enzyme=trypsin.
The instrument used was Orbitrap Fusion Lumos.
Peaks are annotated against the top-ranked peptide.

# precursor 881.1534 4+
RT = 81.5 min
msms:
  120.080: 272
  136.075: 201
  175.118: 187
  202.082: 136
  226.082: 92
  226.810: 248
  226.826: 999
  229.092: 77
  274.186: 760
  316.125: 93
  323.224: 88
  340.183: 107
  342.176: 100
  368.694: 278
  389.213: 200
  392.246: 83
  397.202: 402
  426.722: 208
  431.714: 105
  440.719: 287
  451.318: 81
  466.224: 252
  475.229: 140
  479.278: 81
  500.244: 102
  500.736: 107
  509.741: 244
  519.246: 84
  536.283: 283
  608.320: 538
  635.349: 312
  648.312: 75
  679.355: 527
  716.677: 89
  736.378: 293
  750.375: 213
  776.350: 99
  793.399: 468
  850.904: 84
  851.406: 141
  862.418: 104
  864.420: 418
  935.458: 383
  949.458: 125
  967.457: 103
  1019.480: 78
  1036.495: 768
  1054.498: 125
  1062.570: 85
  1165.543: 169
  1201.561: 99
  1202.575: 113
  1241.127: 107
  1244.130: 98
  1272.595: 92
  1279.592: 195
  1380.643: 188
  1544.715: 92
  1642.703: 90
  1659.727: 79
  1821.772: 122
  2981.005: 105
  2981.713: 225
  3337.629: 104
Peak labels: y1 +R at 175.118 | y2 +V at 274.186 | y3 +D at 389.213 | y4 +F at 536.283 | y5 +V at 635.349 | y6 +D at 750.375 | y7 +N at 864.420 | y8 +A at 935.458 | y9 +T at 1036.495 | y10 +E at 1165.543 | y11 +N at 1279.592 | y12 +T at 1380.643 | y15 +YDY at 1821.772 | b1 +[TMTpro]-S at 392.246 | b2 +S at 479.278 | b3 +E at 608.320 | b4 +A at 679.355 | b5 +G at 736.378 | b6 +G at 793.399 | b8 +SS at 967.457 | b9 +S at 1054.498 | b10 +F at 1201.561 | b11 +A at 1272.595 | y9-NH3 at 1019.480 | b7-H2O at 862.418 | b8-H2O at 949.458 | internal SN at 202.082 | internal NN at 229.092 | internal SNN at 316.125 | internal NNI at 342.176 | Imm-F at 120.080 | Imm-Y at 136.075
Peptide call: [TMTpro]-SSEAGGSSSFASNNIYDYTNETANDVFDVR 99%
Mods: a TMTpro tag on the N-terminus; Precursor error: +0.5 ppm; Share of listed intensity explained: 59%; Bonds covered: 23 of 29; Residues the ladder does not order: S12-I15, Y16-Y18